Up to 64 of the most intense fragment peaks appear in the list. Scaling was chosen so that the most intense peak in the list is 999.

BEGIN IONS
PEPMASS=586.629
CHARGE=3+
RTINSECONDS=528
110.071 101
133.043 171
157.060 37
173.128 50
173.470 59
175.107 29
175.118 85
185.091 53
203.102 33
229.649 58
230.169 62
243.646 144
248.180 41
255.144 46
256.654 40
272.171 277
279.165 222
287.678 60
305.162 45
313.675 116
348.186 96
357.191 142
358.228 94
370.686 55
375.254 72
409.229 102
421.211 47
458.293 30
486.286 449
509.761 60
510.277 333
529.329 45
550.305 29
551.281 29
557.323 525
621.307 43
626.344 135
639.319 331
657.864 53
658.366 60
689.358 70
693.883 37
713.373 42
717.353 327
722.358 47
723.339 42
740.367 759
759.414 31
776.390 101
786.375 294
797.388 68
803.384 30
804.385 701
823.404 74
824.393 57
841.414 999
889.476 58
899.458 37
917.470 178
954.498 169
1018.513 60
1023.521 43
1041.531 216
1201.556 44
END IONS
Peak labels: H immonium = 110.071 | C(cam) immonium = 133.043 | int. TT-CO = 175.107 | y_1 = 175.118 | int. TT-H2O = 185.091 | int. TT = 203.102 | cleaved tag = 230.169 | y_2-NH3 = 255.144 | y_2 = 272.171 | b_1 = 358.228 | y_6^2 = 370.686 | y_3 = 409.229 | y_7^2 = 421.211 | a_2 = 458.293 | b_2 = 486.286 | y_4 = 510.277 | a_3 = 529.329 | b_3 = 557.323 | y_5-H2O = 621.307 | y_5 = 639.319 | a_4 = 689.358 | b_4 = 717.353 | y_6-H2O = 722.358 | y_6-NH3 = 723.339 | y_6 = 740.367 | a_5 = 776.390 | b_5-H2O = 786.375 | b_5 = 804.385 | y_7-H2O = 823.404 | y_7-NH3 = 824.393 | y_7 = 841.414 | a_6 = 889.476 | b_6-H2O = 899.458 | b_6 = 917.470 | y_8 = 954.498 | b_7 = 1018.513 | y_9-H2O = 1023.521 | y_9 = 1041.531 | y_10 = 1201.556
Possible peptides:
- (+229.16)-QQAC(+57.02)SLTTETHPR (prob. 0.99)
PTMs: a TMT 6/10/11-plex tag on the N-terminus and carbamidomethylation on C4
Chemical formula: C69[13C]4H121N22[15N]O25S
Monoisotopic mass: 1756.8729 Da
Matched intensity: 80%
Bonds covered: 12 of 12
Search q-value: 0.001
Protein's organism: Chaetomium thermophilum
Order not fixed by the main ion series: none

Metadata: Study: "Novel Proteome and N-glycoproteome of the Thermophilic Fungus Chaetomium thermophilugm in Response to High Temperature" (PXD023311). The sample is from Thermochaetoides thermophila. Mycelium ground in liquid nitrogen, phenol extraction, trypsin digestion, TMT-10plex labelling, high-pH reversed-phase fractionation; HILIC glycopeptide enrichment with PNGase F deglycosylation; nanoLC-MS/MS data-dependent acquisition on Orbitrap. Recorded for this sample: strain: CGMCC 3.17990; material: mycelium; medium: CCM medium; time: 3 days growth; temperature: 30, 50 and 55 °C mixed in one TMT set; fraction: 14. Peptides were generated by digestion with trypsin. The measurements used Q Exactive Plus as the mass spectrometer and HCD for fragmentation.